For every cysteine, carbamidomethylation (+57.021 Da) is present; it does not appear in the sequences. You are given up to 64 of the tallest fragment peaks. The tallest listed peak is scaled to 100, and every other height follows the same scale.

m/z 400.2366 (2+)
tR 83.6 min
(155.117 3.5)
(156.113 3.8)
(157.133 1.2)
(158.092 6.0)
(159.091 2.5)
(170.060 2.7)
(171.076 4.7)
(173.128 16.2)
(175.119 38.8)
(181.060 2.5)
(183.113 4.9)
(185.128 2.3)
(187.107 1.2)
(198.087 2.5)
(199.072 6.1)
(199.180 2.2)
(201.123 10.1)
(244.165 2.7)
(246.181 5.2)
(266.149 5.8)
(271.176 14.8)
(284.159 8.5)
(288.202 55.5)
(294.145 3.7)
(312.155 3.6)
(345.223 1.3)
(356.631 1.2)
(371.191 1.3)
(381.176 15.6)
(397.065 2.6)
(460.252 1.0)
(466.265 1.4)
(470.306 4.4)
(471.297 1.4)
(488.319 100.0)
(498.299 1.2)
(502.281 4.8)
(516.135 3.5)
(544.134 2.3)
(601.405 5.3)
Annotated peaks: 175.119 [y1], 288.202 [y2], 488.319 [y4], 601.405 [y5], 199.072 [b2], 312.155 [b3], 158.092 [y1-NH3], 271.176 [y2-NH3], 470.306 [y4-H2O], 471.297 [y4-NH3], 181.060 [b2-H2O], 294.145 [b3-H2O], 381.176 [b4-H2O], 171.076 [a2], 284.159 [a3], 173.128 [internal SI-CO], 183.113 [internal SI-H2O], 201.123 [internal SI]
Putative peptide: (-17.03)-QSISIIR - near certain, 99%
Modified residues: cyclisation to pyroglutamate on the N-terminus | Molecular formula: C35H62N10O11 | Calculated mass: 798.4600 Da | Error: -1.6 ppm | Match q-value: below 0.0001 | Species: Ruegeria pomeroyi | Order taken from the database: Q1-S2, S4-I5

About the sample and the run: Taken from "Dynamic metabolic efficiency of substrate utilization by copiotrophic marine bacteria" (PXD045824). The study's record names Alteromonas macleodii and Ruegeria pomeroyi DSS-3. Protein extracts, tryptic digest; trap and C18 Reprosil-Gold nanoLC column, 190 min formic acid/acetonitrile gradient; Orbitrap Fusion, orbitrap MS1 at 240000 resolution, data-dependent ion-trap MS/MS, label-free. Sample conditions: strain: DSS-3; material: cells; medium: acetate. Protein digestion was performed with trypsin. Acquired on Orbitrap Fusion.